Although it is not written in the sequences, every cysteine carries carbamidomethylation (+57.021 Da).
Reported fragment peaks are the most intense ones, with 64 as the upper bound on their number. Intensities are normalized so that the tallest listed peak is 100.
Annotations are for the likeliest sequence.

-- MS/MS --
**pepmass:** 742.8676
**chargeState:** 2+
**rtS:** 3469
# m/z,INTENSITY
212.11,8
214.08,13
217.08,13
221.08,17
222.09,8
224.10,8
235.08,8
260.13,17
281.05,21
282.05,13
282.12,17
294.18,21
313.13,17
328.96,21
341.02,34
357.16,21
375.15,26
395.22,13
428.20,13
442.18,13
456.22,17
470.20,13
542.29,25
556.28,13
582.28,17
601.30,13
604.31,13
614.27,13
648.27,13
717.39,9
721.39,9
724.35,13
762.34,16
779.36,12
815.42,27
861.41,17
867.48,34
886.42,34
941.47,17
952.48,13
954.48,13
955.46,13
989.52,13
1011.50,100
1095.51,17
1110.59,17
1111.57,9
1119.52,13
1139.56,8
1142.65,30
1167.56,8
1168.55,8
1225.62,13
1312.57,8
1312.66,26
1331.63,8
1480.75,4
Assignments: y2 (294.18); y3 (395.22); y4 (542.29); y7 (867.48); y8 (954.48); y9 (1011.50); y10 (1110.59); y11 (1225.62); y12 (1312.66); b4 (375.15); y11-H2O^2 (604.31)
Rank 1: TASDVGSPVEFTFK
Certainty: confident, 99%
Other possibilities: none
Modifications: none
Molecular formula: C67H101N15O23
Intensity explained: 31%
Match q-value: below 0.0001
Precursor neutral mass: 1483.721 Da

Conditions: Biological source: Oncorhynchus mykiss. The sample: material: posterior intestinal mucosa; treatment: Yersinia ruckeri biotype 1 (CSF007-82) bath exposure; time: 3 days post exposure; extract: FASP tryptic digest. Cleavage enzyme: trypsin. These spectra were measured on TripleTOF 5600.